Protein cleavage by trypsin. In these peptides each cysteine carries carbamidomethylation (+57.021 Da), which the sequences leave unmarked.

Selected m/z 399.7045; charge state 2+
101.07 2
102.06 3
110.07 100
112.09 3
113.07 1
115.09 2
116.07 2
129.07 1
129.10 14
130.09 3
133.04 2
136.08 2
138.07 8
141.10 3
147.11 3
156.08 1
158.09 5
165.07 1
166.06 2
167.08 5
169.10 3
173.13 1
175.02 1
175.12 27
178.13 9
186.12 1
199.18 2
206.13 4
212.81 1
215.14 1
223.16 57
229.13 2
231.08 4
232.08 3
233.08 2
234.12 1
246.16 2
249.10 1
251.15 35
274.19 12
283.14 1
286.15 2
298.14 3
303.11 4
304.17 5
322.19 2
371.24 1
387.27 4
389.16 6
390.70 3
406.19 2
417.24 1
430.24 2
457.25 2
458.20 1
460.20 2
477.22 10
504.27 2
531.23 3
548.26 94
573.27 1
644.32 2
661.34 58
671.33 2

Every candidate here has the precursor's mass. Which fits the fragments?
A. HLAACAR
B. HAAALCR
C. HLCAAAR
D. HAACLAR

It is A, HLAACAR. The b and y ion matches total 8 for A, 2 for B, 5 for C and 3 for D.

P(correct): 0.99
Assigned peaks:
110.07 → Imm-H
548.26 → y5
661.34 → y6
223.16 → a2
251.15 → b2
175.12 → y1
477.22 → y4
389.16 → y3-NH3
158.09 → y1-NH3
303.11 → AAC internal
390.70 → parent-H2O^2
531.23 → y5-NH3
112.09 → Imm-R-NH3
232.08 → AC internal
406.19 → y3
246.16 → y2
229.13 → y2-NH3
133.04 → Imm-C(cam)
460.20 → y4-NH3
644.32 → y6-NH3
322.19 → b3